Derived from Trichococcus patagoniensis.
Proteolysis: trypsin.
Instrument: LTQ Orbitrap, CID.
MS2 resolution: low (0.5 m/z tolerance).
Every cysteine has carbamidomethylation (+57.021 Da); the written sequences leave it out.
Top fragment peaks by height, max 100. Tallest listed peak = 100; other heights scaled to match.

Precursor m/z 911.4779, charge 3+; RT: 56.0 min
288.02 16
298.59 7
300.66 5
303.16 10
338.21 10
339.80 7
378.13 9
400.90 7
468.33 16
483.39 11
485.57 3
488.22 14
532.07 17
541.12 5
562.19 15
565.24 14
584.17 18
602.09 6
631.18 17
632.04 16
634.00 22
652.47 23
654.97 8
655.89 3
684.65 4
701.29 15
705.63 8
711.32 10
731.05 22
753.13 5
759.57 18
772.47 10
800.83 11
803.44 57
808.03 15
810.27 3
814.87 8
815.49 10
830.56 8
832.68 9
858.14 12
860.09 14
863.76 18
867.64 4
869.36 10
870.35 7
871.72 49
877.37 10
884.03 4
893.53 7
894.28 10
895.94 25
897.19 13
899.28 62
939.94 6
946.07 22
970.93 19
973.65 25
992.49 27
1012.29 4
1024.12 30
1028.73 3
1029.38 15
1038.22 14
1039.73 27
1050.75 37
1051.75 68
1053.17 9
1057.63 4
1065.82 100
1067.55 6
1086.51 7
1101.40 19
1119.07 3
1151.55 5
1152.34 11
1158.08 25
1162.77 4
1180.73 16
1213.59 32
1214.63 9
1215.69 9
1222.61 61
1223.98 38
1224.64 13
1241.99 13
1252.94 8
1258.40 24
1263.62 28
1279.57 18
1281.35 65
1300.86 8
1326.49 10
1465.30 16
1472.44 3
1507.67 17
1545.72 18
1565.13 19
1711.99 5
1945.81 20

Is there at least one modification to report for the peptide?
Negative.

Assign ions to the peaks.
400.90 (y8^2); 488.22 (y5); 565.24 (y11^2); 584.17 (b7-H2O); 602.09 (b7); 701.29 (y7); 711.32 (y20^3); 814.87 (y16^2); 860.09 (b17^2); 871.72 (y17^2); 992.49 (y19^2); 1065.82 (y20^2); 1086.51 (b11-H2O); 1101.40 (y21^2); 1152.34 (y22^2); 1223.98 (y24^2); 1258.40 (b25^2); 1281.35 (y25^2)

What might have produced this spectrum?
GLDSGTAFEILSIDIADVDVGRNVGAK [confident, 99%]

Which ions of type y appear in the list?
y5, y7, y8, y11, y16, y17, y19, y20, y21, y22, y24 and y25.

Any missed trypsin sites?
Cleavage did not occur after R22; the total is 1.

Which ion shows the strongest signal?
Identity of m/z 1065.82: y20^2 - the last 20 residues (FEILSIDIADVDVGRNVGAK), charge 2+.

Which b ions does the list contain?
b7, b17 and b25.